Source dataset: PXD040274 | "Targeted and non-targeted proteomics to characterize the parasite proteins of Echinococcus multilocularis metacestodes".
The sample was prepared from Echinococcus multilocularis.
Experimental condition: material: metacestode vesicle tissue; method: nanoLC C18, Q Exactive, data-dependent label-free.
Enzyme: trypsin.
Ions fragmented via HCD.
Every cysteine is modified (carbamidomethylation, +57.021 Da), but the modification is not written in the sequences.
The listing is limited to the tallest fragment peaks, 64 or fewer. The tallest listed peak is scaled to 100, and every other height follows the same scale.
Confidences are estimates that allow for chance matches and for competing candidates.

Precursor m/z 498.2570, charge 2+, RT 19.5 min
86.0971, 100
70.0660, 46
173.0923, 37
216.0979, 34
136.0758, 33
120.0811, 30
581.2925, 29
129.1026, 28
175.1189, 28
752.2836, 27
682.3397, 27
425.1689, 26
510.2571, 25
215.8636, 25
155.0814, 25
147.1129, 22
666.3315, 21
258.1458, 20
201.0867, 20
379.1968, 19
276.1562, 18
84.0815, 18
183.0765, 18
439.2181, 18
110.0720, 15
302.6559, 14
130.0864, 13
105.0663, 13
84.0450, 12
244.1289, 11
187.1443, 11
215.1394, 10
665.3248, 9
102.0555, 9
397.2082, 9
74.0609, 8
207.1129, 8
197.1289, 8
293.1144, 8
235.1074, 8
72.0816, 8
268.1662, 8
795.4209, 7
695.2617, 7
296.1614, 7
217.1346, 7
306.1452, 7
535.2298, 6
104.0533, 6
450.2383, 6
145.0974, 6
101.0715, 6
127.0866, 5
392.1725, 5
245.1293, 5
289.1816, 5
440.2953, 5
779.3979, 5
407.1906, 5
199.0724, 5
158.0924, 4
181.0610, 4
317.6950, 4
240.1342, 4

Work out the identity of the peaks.
74.0609 is imm T | 84.0450 is imm E-H2O | 84.0815 is imm K-NH3 | 86.0971 is imm L/I | 102.0555 is a1 | 129.1026 is y1-H2O | 130.0864 is y1-NH3 | 136.0758 is imm Y | 147.1129 is y1 | 173.0923 is a2 | 183.0765 is b2-H2O | 187.1443 is internal LT-CO | 197.1289 is internal LT-H2O | 201.0867 is b2 | 207.1129 is internal AY-CO | 215.1394 is internal LT | 235.1074 is internal AY | 244.1289 is internal TAA | 258.1458 is y2-H2O | 276.1562 is y2 | 293.1144 is internal YE | 296.1614 is b3-H2O | 306.1452 is internal AAY | 397.2082 is b4-H2O | 407.1906 is internal TAAY | 439.2181 is y3 | 510.2571 is y4 | 581.2925 is y5 | 682.3397 is y6 | 795.4209 is y7

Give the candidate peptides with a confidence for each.
EALTAAYEK [very strong, 99%]